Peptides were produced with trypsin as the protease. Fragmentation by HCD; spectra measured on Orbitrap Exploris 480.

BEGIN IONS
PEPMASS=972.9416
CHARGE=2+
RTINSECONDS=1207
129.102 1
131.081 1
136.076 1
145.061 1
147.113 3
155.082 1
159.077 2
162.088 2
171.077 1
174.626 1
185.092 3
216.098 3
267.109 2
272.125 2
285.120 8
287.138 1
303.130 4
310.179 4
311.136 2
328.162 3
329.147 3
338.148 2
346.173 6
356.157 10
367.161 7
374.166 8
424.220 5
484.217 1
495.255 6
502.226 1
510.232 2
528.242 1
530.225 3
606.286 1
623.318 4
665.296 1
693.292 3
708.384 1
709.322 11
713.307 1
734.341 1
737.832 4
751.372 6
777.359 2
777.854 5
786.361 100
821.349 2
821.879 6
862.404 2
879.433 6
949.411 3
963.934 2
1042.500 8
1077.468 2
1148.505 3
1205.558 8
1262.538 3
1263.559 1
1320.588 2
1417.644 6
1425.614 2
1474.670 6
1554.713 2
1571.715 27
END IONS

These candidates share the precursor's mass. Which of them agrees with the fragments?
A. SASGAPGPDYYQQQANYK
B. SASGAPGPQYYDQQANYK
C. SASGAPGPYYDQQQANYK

SASGAPGPDYYQQQANYK, listed as A. Looking at matched b and y ions, we get 21 for A, 18 for B and 19 for C.

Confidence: 99%
What each peak is: y13^2 = 786.361, y13 = 1571.715, y11^2 = 709.322, b5-H2O = 356.157, y8 = 1042.500, b5 = 374.166, b4-H2O = 285.120, y9 = 1205.558, internal PGPD = 367.161, y11 = 1417.644, y12 = 1474.670, y7 = 879.433, y4 = 495.255, a5 = 346.173, y14^2 = 821.879, y6 = 751.372, y3 = 424.220, y13-NH3^2 = 777.854, y12^2 = 737.832, b4 = 303.130, y2 = 310.179, y5 = 623.318, internal QQA = 328.162, internal PGPDY = 530.225, internal PGPDYY = 693.292, internal ASG = 216.098, y1 = 147.113, y13-H2O^2 = 777.359, b2 = 159.077, parent-H2O^2 = 963.934, b7-H2O = 510.232, y7-NH3 = 862.404, y10 = 1320.588, y5-NH3 = 606.286, y1-H2O = 129.102, a2 = 131.081, internal SG = 145.061, y6-NH3 = 734.341, b7 = 528.242, internal PG = 155.082, immonium Y = 136.076